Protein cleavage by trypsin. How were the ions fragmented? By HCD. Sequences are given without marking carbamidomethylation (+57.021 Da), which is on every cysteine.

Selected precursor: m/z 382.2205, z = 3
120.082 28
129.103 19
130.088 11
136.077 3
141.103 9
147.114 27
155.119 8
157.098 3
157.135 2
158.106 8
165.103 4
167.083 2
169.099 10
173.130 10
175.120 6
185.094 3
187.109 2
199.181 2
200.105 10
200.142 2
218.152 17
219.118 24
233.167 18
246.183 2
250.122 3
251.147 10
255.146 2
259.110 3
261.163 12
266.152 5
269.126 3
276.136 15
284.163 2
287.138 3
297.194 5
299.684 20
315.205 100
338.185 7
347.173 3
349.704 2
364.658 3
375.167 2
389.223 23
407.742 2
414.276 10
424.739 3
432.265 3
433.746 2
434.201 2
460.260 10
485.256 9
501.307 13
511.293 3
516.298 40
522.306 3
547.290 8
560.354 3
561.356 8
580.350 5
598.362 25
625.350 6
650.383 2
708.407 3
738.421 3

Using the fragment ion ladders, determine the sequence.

In neutral form, the 3+ precursor at m/z 382.2205 has a mass of 1143.640 Da.

The y series is read from the C-terminus and starts from water plus a proton (19.018):
y1 147.114: +128.096 = K
y2 218.152: +71.038 = A
y3 315.205: +97.053 = P
y4 414.276: +99.071 = V
y5 501.307: +87.031 = S
y6 598.362: +97.055 = P
Difference between MH+ and the last y ion: 546.28 = a gap of unknown composition

b ladder from the N-terminus, baseline proton = 1.007:
b2 261.163: +260.156 = tentatively F + L/I, order unknown
b3 389.223: +128.060 = Q
b4 460.260: +71.037 = A
b5 547.290: +87.030 = S

These steps get as far as [260.156]QASPSVPAK, leaving the gaps open.

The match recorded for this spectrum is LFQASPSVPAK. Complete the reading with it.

260.156 Da is LF, whose residues add up to 260.152.
The whole peptide comes to 1143.629 Da, against 1143.640 measured.

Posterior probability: 99%
Ion assignments: 147.11 y_1, 218.15 y_2, 315.21 y_3, 158.11 y_3^2+, 414.28 y_4, 501.31 y_5, 598.36 y_6, 299.68 y_6^2+, 261.16 b_2, 389.22 b_3, 460.26 b_4, 547.29 b_5, 129.10 y_1-18, 130.09 y_1-17, 200.14 y_2-18, 297.19 y_3-18, 580.35 y_6-18, 738.42 y_8-18, 433.75 y_9-18^2+, 233.17 a_2, 432.27 a_4, 141.10 internal PA-28, 157.10 internal SP-28, 167.08 internal SP-18, 169.10 internal PA, 185.09 internal SP, 187.11 internal SV, 200.11 internal QA, 266.15 internal PSV-18, 269.13 internal QAS-18, 276.14 internal FQ, 284.16 internal PSV, 287.14 internal QAS, 347.17 internal FQA, 120.08 imm(F)